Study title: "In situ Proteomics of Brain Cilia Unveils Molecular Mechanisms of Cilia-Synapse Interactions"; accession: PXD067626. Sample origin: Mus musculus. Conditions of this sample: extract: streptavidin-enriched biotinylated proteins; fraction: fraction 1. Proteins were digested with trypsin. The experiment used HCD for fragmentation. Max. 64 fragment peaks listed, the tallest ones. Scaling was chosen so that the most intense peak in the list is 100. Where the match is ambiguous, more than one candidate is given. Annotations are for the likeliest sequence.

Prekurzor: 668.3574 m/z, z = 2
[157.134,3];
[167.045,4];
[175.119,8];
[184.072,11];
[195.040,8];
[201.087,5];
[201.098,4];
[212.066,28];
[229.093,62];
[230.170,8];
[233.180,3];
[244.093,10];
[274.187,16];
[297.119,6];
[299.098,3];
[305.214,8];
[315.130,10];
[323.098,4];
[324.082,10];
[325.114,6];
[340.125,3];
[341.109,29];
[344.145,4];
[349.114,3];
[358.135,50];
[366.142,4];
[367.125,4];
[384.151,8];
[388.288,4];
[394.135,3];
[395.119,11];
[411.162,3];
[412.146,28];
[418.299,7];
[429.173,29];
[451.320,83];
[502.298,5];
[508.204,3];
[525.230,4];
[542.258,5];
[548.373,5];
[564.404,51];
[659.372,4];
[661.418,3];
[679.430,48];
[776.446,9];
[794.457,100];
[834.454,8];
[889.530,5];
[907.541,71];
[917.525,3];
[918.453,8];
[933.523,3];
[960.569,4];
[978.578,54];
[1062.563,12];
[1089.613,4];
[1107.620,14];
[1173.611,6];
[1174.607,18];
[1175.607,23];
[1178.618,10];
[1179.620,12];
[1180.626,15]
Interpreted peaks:
451.320 y1 +K[+304.2071]
564.404 y2 +L
679.430 y3 +D
794.457 y4 +D
907.541 y5 +L
978.578 y6 +A
1107.620 y7 +E
229.093 b2 +NN
358.135 b3 +E
429.173 b4 +A
542.258 b5 +L
661.418 y3-H2O
776.446 y4-H2O
889.530 y5-H2O
960.569 y6-H2O
1089.613 y7-H2O
212.066 b2-NH3
340.125 b3-H2O
341.109 b3-NH3
411.162 b4-H2O
412.146 b4-NH3
525.230 b5-NH3
201.098 a2
201.087 int(EA)
244.093 int(NE)
297.119 int(NEA-H2O)
315.130 int(NEA)
344.145 int(LDD)
305.214 tag ion
Best match: NNEALDDLK[+304.2071]
Estimated probability: 99%
Other contenders: none found
Mods: a TMTpro tag on K9
Error: -0.0 ppm
Matched intensity: 73%
Bonds covered: 7 of 8
Organism: Mus musculus
Precursor neutral mass: 1334.700 Da
Order not shown by the fragments: none